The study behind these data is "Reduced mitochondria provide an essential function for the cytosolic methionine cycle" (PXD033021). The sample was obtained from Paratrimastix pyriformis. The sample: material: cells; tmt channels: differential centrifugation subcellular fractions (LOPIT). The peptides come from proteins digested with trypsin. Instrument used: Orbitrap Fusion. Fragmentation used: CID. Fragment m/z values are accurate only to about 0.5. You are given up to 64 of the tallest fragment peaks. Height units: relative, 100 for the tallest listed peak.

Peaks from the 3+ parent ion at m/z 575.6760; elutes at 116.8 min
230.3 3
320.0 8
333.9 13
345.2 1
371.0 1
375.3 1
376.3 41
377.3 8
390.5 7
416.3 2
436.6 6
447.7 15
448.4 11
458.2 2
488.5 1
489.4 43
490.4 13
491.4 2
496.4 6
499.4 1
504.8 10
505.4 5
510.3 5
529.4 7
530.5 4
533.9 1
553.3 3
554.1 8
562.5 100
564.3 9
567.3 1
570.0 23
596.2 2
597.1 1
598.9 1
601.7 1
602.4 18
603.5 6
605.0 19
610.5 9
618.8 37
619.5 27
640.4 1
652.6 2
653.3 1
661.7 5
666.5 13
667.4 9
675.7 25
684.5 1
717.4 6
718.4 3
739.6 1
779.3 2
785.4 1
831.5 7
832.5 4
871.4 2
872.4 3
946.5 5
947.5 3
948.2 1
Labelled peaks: y_1 +K[+229.1629] 376.3; y_2 +I 489.4; y_3 +L 602.4; y_4 +D 717.4; y_5 +N 831.5; y_6 +D 946.5; b_2 +[+229.1629]-WL 529.4; b_3 +H 666.5; b_3^2 333.9; b_4^2 +L 390.5; b_5^2 +D 447.7; b_6^2 +N 504.8; b_7^2 +D 562.5; b_8^2 +L 618.8; b_9^2 +I 675.7; b_7-H2O^2 553.3; parent-H2O^3 570.0; y_1 M+1 377.3; y_2 M+1 490.4; y_3 M+1 603.5; y_4 M+1 718.4; y_5 M+1 832.5; y_6 M+1 947.5
First choice: [+229.1629]-WLHLDNDLIK[+229.1629]
Posterior probability: 99%
PTMs: a TMT 6/10/11-plex tag on the N-terminus and a TMT 6/10/11-plex tag on K10
Monoisotopic mass: 1724.0027 Da
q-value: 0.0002
From protein: Hexosyltransferase (PAPYR_10040, A0ABQ8U6T3)
Location: 268-277
Taxon: Paratrimastix pyriformis
Neutral mass: 1724.006 Da
Order not fixed by the main ion series: W1-L2